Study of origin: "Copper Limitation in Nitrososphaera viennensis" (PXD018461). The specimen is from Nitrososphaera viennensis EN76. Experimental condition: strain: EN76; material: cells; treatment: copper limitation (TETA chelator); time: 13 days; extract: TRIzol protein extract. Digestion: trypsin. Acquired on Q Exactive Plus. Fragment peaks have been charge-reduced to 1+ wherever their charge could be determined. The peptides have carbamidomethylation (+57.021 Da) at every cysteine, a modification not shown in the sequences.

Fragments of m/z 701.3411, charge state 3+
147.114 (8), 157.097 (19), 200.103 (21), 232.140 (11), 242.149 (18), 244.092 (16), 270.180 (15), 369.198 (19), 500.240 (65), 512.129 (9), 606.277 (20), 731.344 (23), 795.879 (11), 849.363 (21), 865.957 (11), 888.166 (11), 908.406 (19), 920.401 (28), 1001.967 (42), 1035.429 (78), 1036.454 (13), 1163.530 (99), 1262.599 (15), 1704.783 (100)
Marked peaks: y2 +GR = 232.140; y3 +H = 369.198; y4 +M = 500.240; y7 +FSD = 849.363; y8 +A = 920.401; y9 +D = 1035.429; y10 +K = 1163.530; y11 +V = 1262.599; y13^2+ +AQ = 731.344; y14^2+ +E = 795.879; y15 +N = 1704.783; y18^2+ +GLQ = 1001.967; b2 +VG = 157.097; b3 +L = 270.180; y16-NH3^2+ = 908.406; AQ internal = 200.103; LQ internal = 242.149; NE internal = 244.092
Peptide call: VGLQNEAQVKDAFSDMHGR
Conf.: 0.99
Explained intensity: 90%
Bonds covered: 14 of 18
Protein: CoA-binding protein (NVIE_003120, A0A060HMT2)
Organism: Nitrososphaera viennensis
Order not fixed by the main ion series: A7-Q8, F13-D15, G18-R19